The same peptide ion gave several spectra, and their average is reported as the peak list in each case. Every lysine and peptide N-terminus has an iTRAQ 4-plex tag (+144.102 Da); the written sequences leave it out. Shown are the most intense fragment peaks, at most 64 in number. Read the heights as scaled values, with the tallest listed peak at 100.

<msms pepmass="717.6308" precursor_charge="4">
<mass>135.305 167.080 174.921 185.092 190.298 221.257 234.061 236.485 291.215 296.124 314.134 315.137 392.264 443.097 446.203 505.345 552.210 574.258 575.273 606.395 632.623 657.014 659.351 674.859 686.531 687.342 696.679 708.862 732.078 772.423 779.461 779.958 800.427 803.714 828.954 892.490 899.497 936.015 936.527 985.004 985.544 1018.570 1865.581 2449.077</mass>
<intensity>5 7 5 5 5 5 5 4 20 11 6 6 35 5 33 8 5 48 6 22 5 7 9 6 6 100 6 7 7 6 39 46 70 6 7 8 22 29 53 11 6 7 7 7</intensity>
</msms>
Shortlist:
1. EGDQLIVPSEPTKS(ph)PESVTLTK (prob. 75%)
2. EGDQLIVPSEPT(ph)KSPESVTLTK (prob. 10%)
3. EGDQLIVPSEPTKSPES(ph)VTLTK (prob. 10%)
The site of the modification is ambiguous.
Protein: DNA ligase 1 (Lig1, P37913); Residues: 175-196; Protein's organism: Mus musculus
Ion assignments for the leading candidate:
167.080: internal PS-H2O
185.092: internal PS
291.215: y1
296.124: internal PSE-H2O
314.134: internal PSE
392.264: y2
446.203: b3
505.345: y3
574.258: b4
606.395: y4
657.014: y15^3
659.351: a5
687.342: b5
772.423: a6
779.461: y12-H3PO4^2
779.958: y12-H3PO4^2 iso1
800.427: b6
899.497: b7
936.015: y15-H3PO4^2
936.527: y15-H3PO4^2 iso1
985.004: y15^2
985.544: y16-H3PO4^2

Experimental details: This sample is of Mus musculus origin. Peptide fragmentation: HCD.